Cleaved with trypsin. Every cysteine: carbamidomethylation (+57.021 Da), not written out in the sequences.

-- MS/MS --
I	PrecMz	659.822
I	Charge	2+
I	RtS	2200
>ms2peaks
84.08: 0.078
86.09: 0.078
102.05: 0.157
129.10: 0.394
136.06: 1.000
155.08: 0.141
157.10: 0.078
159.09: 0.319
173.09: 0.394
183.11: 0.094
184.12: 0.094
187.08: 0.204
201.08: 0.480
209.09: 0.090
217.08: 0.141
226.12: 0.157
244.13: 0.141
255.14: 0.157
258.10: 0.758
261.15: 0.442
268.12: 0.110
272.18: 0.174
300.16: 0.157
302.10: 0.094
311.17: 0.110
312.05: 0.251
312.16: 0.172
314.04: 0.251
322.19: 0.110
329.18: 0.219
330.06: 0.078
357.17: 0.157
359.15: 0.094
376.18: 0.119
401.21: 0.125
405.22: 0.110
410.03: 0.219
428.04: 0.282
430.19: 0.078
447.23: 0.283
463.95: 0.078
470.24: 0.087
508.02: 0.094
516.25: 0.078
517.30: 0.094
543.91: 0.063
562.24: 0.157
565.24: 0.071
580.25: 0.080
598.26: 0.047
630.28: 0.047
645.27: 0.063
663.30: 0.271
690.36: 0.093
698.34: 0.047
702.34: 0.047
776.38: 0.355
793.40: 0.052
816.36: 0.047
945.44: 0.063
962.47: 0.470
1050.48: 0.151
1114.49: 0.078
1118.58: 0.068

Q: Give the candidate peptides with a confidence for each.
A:
1. AEGVWLTDADNK, 99%

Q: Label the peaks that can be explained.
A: 261.15: y2+; 376.18: y3+; 447.23: y4+; 562.24: y5+; 663.30: y6+; 776.38: y7+; 962.47: y8+; 1118.58: y10+; 201.08: b2+; 258.10: b3+; 357.17: b4+; 244.13: y2-NH3+; 359.15: y3-NH3+; 430.19: y4-NH3+; 645.27: y6-H2O+; 945.44: y8-NH3+; 173.09: a2+; 329.18: a4+; 302.10: int DAD; 516.25: int WLTD; 84.08: imm K-NH3; 86.09: imm L/I; 102.05: imm E

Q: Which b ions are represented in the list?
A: b2, b3 and b4.

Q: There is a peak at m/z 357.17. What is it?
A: Assignment for m/z 357.17: b4+, i.e. the first 4 residues (AEGV), charge 1+.

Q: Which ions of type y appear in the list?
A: y2, y3, y4, y5, y6, y7, y8 and y10.

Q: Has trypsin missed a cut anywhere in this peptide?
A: Missed sites: 0.